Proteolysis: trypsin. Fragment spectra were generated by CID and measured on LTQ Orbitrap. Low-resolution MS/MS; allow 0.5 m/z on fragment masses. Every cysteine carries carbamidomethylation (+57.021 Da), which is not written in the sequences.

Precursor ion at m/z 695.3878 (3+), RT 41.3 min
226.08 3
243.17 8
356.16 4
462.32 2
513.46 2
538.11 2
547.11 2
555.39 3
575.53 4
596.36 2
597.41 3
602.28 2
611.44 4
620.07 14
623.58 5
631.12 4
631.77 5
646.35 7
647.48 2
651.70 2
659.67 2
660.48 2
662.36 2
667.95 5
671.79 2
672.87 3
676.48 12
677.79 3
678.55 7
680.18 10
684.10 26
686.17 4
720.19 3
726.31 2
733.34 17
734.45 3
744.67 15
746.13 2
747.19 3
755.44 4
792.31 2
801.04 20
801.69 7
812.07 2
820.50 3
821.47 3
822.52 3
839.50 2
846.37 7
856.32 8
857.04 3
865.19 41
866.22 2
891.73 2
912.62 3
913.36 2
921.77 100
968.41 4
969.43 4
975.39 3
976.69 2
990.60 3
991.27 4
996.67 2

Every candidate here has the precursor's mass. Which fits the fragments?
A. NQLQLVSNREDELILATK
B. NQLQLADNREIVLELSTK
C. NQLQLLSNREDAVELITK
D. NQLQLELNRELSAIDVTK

D fits best. Number of matched b and y ions: 9 for A, 10 for B, 8 for C and 24 for D.

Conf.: 0.99
Fragment matches: 226.08 (b2-NH3), 243.17 (b2), 356.16 (b3), 462.32 (y4), 555.39 (b9++), 597.41 (b5), 620.07 (b10++), 646.35 (y6), 647.48 (y6 M+1), 676.48 (b11++), 680.18 (y12++), 726.31 (b6), 733.34 (y7), 734.45 (y7 M+1), 744.67 (y13++), 755.44 (b13++), 801.04 (y14++), 839.50 (b7), 846.37 (y8), 865.19 (y15++), 921.77 (y16++)